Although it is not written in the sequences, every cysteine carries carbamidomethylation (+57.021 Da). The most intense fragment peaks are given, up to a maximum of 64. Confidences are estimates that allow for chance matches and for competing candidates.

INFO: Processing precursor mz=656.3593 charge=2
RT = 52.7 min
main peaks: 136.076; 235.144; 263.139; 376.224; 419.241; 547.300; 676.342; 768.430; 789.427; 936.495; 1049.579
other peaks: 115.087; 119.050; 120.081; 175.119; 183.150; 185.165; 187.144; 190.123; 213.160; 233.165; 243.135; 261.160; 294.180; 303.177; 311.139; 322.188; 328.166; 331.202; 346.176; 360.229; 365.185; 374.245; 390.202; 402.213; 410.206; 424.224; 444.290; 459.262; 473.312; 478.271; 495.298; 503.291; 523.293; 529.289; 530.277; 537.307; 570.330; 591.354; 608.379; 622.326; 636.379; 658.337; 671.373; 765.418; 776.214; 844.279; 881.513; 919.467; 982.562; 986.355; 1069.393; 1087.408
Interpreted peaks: {"120.081": "immonium F", "136.076": "immonium Y", "175.119": "y1", "185.165": "internal VI-CO", "213.160": "internal VI", "233.165": "internal IF-CO", "235.144": "a2", "243.135": "internal LE", "261.160": "internal IF", "263.139": "b2", "322.188": "y2", "360.229": "internal VIF", "374.245": "internal IFL", "376.224": "b3", "390.202": "internal FLE", "402.213": "y3-NH3", "419.241": "y3", "473.312": "internal VIFL", "495.298": "a4", "503.291": "internal IFLE", "523.293": "b4", "529.289": "y4-H2O", "530.277": "y4-NH3", "547.300": "y4", "608.379": "a5", "636.379": "b5", "658.337": "y5-H2O", "676.342": "y5", "765.418": "b6", "789.427": "y6", "919.467": "y7-NH3", "936.495": "y7", "1049.579": "y8"}
Likeliest peptide: YVIFLEQPFR, 99%
PTMs: none
Monoisotopic mass: 1310.7023 Da
Backbone bonds with an ion: 8 of 9
Organism: Homo sapiens
Neutral mass: 1310.704 Da
Order not fixed by the main ion series: Y1-V2

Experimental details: This one is from Homo sapiens. The peptide ions were fragmented by HCD.